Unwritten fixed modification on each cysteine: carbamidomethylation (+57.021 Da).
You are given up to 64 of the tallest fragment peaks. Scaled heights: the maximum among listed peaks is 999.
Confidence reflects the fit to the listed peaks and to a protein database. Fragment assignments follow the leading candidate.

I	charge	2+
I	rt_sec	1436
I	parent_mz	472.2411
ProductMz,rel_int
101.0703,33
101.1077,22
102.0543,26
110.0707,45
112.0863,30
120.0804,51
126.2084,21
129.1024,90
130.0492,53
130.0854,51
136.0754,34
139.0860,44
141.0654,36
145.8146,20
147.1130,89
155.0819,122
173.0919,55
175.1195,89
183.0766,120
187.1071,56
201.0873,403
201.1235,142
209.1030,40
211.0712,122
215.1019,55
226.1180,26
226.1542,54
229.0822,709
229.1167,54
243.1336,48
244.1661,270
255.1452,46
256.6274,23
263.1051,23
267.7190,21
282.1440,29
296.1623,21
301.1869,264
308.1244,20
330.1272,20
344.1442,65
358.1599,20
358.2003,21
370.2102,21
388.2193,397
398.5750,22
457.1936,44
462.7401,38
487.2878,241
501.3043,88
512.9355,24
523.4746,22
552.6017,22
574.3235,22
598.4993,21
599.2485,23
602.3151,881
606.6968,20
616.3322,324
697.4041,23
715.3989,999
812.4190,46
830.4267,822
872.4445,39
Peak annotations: 147.1130 y1 +K, 244.1661 y2 +P, 301.1869 y3 +G, 388.2193 y4 +S, 501.3043 y5 +I, 616.3322 y6 +D, 715.3989 y7 +V, 358.2003 y7^2, 830.4267 y8 +D, 229.0822 b2 +(+42.01)-AD, 129.1024 y1-H2O, 130.0854 y1-NH3, 226.1542 y2-H2O, 370.2102 y4-H2O, 812.4190 y8-H2O, 211.0712 b2-H2O, 201.0873 a2, 155.0819 internal GP, 187.1071 internal DV-CO, 201.1235 internal IS, 215.1019 internal DV, 229.1167 internal DI, 330.1272 internal DVD, 101.1077 imm. K
Top hit: (+42.01)-ADVDISGPK
Assignment confidence: 0.99
Could also be: nothing close
Modifications: acetylation on the N-terminus; Mass error: +1.9 ppm; Explained intensity: 68%; Taxon: Homo sapiens; Neutral mass: 942.468 Da

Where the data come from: The sample was taken from Homo sapiens. Digest: trypsin. For these spectra the fragmentation method was HCD.